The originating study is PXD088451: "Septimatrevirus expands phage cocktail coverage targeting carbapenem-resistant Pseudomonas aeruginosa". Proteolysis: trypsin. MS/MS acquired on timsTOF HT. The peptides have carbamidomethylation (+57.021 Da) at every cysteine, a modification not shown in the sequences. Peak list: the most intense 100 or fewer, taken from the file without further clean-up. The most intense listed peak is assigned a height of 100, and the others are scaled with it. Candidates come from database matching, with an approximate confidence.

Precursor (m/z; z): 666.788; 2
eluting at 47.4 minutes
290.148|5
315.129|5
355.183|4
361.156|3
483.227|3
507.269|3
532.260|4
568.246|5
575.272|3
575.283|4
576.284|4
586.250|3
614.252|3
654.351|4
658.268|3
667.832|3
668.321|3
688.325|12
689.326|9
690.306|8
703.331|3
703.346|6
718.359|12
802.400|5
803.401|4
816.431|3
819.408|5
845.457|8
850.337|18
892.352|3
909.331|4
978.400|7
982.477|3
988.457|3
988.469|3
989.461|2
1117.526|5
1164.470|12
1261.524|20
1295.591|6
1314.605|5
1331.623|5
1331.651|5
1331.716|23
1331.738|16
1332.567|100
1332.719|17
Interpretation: APWQCDGIDDR, confident, 99%
PTMs: only the fixed ones | Calculated monoisotopic mass: 1331.5564 Da | Observed mass: 1331.561 Da
Fragment annotation: 290.15 = y2 | 355.18 = b3 | 483.23 = b4 | 575.28 = y5 | 658.27 = precursor-17^2 | 690.31 = y6 | 850.34 = y7 | 978.40 = y8 | 1164.47 = y9 | 1261.52 = y10 | 1332.57 = precursor